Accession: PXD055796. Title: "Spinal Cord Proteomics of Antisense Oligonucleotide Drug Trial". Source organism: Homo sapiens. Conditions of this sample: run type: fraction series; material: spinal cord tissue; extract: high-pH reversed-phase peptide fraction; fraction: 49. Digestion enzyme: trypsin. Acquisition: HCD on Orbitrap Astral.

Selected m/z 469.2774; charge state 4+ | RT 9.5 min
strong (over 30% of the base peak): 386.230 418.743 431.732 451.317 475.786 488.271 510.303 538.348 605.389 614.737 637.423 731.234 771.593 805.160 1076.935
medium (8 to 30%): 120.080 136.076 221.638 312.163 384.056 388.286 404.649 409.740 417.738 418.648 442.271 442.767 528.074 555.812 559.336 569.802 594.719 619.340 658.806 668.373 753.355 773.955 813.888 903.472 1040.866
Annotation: 451.317: y1; 538.348: y2; 637.423: y3; 442.271: b1; 221.638: b1(2+); 431.732: b4(2+); 488.271: b5(2+); 569.802: b6(2+); 619.340: b7(2+); 120.080: immonium F; 136.076: immonium Y
First choice: (tmtpro)-HLFC(cam)LYVVSK(tmtpro) (confidence 0.99)
PTMs: a TMTpro tag on the N-terminus, carbamidomethylation on C4 and a TMTpro tag on K10; Calculated mass: 1873.0781 Da; Precursor error: +1.3 ppm; Share of listed intensity explained: 35%; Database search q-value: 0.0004; Observed mass: 1873.080 Da